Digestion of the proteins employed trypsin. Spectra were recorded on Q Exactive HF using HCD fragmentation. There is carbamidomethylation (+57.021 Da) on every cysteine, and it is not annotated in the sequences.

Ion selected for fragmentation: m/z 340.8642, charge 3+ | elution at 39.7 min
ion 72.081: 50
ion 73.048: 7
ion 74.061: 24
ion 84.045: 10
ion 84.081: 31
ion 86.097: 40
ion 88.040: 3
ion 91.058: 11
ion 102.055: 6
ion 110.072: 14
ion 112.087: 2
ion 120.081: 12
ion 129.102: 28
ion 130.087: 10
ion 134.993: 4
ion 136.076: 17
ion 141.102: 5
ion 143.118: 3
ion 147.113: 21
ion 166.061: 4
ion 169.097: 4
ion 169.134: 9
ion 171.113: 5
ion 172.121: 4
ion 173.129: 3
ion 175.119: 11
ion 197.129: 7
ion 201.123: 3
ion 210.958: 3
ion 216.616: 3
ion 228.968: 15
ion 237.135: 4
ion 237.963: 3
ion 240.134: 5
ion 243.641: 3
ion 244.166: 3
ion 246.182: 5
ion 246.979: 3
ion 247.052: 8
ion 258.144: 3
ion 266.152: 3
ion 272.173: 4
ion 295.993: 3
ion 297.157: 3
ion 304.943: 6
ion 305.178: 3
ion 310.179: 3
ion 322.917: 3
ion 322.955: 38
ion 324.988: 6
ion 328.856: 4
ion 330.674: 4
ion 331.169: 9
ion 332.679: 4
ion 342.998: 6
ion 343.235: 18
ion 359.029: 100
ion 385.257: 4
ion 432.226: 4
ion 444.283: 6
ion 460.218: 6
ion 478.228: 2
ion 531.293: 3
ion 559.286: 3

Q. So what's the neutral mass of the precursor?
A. M = (m/z − 1.00728) × 3 = 1019.571 Da.

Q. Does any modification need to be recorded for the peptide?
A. None to report.

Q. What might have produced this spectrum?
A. EKGYVTPVK
Match confidence: high

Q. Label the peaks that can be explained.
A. V immonium (72.081), y1++ (74.061), E-H2O immonium (84.045), K-NH3 immonium (84.081), a1+ (102.055), y1-H2O+ (129.102), y1-NH3+ (130.087), Y immonium (136.076), y1+ (147.113), y3++ (172.121), b2-H2O+ (240.134), y2+ (246.182), b2+ (258.144), b3-H2O+ (297.157), b6-H2O++ (330.674), y3+ (343.235), y4+ (444.283), b4-H2O+ (460.218), b4+ (478.228), b5-H2O+ (559.286)

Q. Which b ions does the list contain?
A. b2 and b4.

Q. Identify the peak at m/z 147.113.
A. m/z 147.113 represents y1+, namely the last residue (K), charge 1+.

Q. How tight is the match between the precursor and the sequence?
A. Error in ppm: +5.5 (calculated m/z 340.8623).